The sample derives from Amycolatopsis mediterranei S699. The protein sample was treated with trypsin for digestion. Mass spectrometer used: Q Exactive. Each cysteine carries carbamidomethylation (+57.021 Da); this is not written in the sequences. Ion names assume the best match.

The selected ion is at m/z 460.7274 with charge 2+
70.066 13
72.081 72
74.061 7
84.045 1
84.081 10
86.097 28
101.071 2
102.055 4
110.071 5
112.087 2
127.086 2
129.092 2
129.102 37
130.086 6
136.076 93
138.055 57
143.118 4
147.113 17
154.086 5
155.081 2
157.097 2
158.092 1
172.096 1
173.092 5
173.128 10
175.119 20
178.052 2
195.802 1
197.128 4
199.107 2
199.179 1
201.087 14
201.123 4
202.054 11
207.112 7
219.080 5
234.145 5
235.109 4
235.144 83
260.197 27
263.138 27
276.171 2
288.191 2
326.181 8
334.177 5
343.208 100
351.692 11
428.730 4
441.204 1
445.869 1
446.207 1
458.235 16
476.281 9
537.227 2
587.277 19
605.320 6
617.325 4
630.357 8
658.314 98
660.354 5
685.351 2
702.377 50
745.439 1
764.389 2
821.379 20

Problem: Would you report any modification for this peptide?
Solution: Nope.

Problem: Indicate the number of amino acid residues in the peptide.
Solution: The peptide has 8 residues.

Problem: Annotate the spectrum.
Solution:
mz,ion
70.07,imm(P)
72.08,imm(V)
84.05,imm(E-H2O)
102.06,imm(E)
112.09,imm(R-NH3)
136.08,imm(Y)
158.09,y1-NH3
173.09,int. AE-CO
175.12,y1
201.09,int. AE
207.11,int. YA-CO
235.11,int. YA
235.14,a2
263.14,b2
326.18,y3-NH3
334.18,b3
343.21,y3
441.20,y4-NH3
458.24,y4
587.28,y5
658.31,y6
821.38,y7

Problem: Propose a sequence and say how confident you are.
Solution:
1) VYAEDPAR | very strong, 99%